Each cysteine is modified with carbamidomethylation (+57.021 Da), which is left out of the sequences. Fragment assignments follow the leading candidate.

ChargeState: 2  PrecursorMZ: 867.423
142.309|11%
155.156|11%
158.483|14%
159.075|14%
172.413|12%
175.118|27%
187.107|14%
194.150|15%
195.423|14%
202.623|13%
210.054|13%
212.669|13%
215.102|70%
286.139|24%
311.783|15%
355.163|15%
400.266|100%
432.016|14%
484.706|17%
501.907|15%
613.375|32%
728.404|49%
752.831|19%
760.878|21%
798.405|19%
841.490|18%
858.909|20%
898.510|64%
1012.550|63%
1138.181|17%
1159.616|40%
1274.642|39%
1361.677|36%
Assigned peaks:
y1 175.118
y3 400.266
y5 613.375
y6 728.404
y7 841.490
y8 898.510
y9 1012.550
y10 1159.616
y11 1274.642
y12 1361.677
b2 215.102
b3 286.139
b4-H2O 355.163
a2 187.107
parent-NH3²⁺ 858.909
int. AS 159.075
Proposed peptide: VDASSDFNGIDNVPKR
Confidence: 99%
Modifications: none; Elemental formula: C73H116N22O27; Calculated mass: 1732.8380 Da; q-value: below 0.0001; From protein: Glucosamine-6-phosphate deaminase (nagB, A5FB65); Location: 219-234; Residues the ladder does not order: V1-D2, N12-V13, P14-K15

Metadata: Origin (species): Flavobacterium johnsoniae UW101. Sample conditions: strain: UW101; extract: SDS-PAGE gel bands, trypsin digest. Digestion of the proteins employed trypsin. For these measurements the instrument was Orbitrap Fusion Lumos.